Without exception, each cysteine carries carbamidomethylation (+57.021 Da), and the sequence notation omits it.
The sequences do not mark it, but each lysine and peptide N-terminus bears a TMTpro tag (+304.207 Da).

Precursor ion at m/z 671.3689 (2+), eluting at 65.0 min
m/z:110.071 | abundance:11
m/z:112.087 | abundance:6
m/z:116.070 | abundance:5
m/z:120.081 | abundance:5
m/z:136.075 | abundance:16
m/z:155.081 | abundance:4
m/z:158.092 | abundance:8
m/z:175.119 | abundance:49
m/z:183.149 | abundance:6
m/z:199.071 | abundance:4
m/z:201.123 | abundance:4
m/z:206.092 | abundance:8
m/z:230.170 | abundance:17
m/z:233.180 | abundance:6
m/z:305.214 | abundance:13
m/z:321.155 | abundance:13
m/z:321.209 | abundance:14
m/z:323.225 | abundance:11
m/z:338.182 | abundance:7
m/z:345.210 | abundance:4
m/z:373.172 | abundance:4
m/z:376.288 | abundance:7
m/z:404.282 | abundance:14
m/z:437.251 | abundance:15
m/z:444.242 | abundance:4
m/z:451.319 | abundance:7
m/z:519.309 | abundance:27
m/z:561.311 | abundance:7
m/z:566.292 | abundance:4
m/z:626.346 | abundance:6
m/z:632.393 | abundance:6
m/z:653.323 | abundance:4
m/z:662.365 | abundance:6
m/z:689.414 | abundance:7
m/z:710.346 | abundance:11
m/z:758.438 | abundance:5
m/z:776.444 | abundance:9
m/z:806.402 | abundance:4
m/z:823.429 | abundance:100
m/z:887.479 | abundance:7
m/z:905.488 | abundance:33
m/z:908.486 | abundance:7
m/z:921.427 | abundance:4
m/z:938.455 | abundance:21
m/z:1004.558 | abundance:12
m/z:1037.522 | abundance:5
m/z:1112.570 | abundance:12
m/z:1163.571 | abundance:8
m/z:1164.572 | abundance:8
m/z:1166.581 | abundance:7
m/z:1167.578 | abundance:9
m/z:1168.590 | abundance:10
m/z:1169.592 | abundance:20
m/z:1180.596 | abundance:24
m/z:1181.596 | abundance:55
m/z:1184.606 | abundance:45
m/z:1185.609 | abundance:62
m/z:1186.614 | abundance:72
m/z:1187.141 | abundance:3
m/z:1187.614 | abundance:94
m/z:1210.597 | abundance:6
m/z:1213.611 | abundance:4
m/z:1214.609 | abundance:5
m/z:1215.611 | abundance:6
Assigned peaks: 112.09 R-NH3 immonium; 136.08 Y immonium; 158.09 y1-NH3; 175.12 y1; 305.21 tag ion; 321.16 y2-NH3; 338.18 y2; 373.17 internal DLGS; 376.29 a1; 404.28 b1; 437.25 y3; 519.31 b2; 566.29 y4; 632.39 b3; 653.32 y5; 662.37 precursor-H2O 2+; 689.41 b4; 710.35 y6; 758.44 b5-H2O; 776.44 b5; 806.40 y7-NH3; 823.43 y7; 887.48 b6-H2O; 905.49 b6; 921.43 y8-NH3; 938.46 y8; 1004.56 b7
Shortlist:
1. VDLGSEVYR (99%)
Elemental formula: C53[13C]7H97N13[15N]2O19
Monoisotopic mass: 1340.7261 Da
Mass error: -2.1 ppm
Matched intensity: 41%
Cleavages seen: 8 of 8
Observed mass: 1340.723 Da

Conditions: The origin of the sample is Homo sapiens. Enzymatic digestion was performed using trypsin. Fragmentation by HCD; spectra measured on Orbitrap Exploris 480.